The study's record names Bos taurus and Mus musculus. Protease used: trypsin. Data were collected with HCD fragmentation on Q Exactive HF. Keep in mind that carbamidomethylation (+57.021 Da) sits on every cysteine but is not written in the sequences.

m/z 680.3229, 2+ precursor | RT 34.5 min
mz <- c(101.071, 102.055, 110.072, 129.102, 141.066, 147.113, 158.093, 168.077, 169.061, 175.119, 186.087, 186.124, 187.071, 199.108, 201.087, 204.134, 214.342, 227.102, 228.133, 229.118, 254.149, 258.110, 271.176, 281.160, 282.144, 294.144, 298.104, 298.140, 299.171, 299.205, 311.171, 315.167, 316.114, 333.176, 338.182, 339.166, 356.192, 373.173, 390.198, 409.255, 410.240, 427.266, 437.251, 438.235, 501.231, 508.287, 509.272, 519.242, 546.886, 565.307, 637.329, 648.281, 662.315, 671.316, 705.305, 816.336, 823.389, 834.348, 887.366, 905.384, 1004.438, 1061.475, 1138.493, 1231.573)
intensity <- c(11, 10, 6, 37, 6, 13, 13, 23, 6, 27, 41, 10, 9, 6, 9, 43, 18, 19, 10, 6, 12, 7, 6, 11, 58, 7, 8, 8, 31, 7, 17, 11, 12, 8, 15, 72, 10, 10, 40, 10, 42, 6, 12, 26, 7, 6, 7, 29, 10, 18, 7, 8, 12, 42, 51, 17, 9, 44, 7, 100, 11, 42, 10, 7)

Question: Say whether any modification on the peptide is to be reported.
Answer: None to report.

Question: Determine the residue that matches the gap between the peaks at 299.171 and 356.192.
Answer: Here the gap is 57.021, a match for glycine (G) with its residue mass of 57.021.

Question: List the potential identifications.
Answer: QGLGVAEGEEGEGK [firm]

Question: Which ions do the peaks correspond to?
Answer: 905.384 -> y9 | 339.166 -> b4-NH3 | 282.144 -> b3-NH3 | 705.305 -> y7 | 834.348 -> y8 | 204.134 -> y2 | 1061.475 -> y11 | 671.316 -> parent-H2O++ | 186.087 -> b2 | 390.198 -> y4 | 129.102 -> y1-H2O | 299.171 -> b3 | 519.242 -> y5 | 438.235 -> b5-NH3 | 168.077 -> b2-H2O | 816.336 -> y8-H2O | 338.182 -> b4-H2O | 147.113 -> y1 | 158.093 -> a2 | 316.114 -> internal EGE | 437.251 -> b5-H2O | 101.071 -> a1 | 281.160 -> b3-H2O | 315.167 -> y3-H2O | 373.173 -> y4-NH3 | 228.133 -> internal GLG | 102.055 -> imm. E | 1138.493 -> b12-H2O | 186.124 -> y2-H2O | 356.192 -> b4 | 187.071 -> internal EG | 823.389 -> b9-H2O | 201.087 -> internal AE | 298.104 -> internal EGE-H2O | 333.176 -> y3 | 648.281 -> y6 | 258.110 -> internal AEG | 509.272 -> b6-NH3 | 1231.573 -> y13 | 501.231 -> y5-H2O | 887.366 -> y9-H2O | 637.329 -> b7-H2O | 508.287 -> b6-H2O | 169.061 -> b2-NH3 | 271.176 -> a3